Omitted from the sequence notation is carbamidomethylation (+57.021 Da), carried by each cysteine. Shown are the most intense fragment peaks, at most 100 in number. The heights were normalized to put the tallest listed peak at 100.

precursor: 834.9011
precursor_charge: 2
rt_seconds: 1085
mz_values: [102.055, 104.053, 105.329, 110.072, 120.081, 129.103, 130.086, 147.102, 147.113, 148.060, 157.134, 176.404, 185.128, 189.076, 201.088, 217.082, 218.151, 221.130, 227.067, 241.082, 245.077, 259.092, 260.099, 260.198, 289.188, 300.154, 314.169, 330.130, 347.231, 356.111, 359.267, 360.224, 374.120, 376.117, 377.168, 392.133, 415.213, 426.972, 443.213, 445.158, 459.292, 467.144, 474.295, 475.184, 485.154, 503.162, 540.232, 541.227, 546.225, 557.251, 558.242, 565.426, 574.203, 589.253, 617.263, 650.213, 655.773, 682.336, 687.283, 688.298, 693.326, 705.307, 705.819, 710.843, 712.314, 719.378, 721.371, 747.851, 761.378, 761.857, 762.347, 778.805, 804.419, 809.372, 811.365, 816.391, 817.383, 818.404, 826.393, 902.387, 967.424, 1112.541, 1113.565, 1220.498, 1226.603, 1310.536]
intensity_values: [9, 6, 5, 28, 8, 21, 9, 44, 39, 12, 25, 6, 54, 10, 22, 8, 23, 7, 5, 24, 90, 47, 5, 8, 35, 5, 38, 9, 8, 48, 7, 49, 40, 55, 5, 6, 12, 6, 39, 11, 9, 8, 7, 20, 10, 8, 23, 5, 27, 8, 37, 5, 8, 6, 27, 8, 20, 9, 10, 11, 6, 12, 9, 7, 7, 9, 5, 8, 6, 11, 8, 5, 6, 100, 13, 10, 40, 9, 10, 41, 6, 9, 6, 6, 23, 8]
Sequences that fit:
1) FTGHNEEDKHDVLK (prob. 0.99)
Molecular formula: C72H109N21O25
Monoisotopic mass: 1667.7903 Da
Intensity explained: 18%
Neutral mass: 1667.788 Da
Stretches of unproven order: E6-H10
Fragment annotation: 102.055 = E immonium | 110.072 = H immonium | 120.081 = F immonium | 129.103 = y1-H2O | 130.086 = y1-NH3 | 147.113 = y1 | 221.130 = a2 | 260.198 = y2 | 359.267 = y3 | 474.295 = y4 | 557.251 = b5 | 589.253 = b10-H2O++ | 655.773 = b11++ | 682.336 = y11++ | 705.307 = b12++ | 710.843 = y12++ | 761.378 = y13++ | 761.857 = b13++ | 826.393 = precursor-NH3++ | 1112.541 = y9 | 1226.603 = y10 | 1310.536 = b11

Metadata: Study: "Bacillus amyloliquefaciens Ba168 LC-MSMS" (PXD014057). The specimen is from Bacillus amyloliquefaciens. Sample conditions: strain: Ba168 (CGMCC 6462); material: culture supernatant proteins; medium: inorganic nitrogen medium (glucose, ammonium sulfate); time: 72 h; extract: ammonium sulfate precipitate, tryptic digest. The digesting enzyme was trypsin. Data acquired on Q Exactive.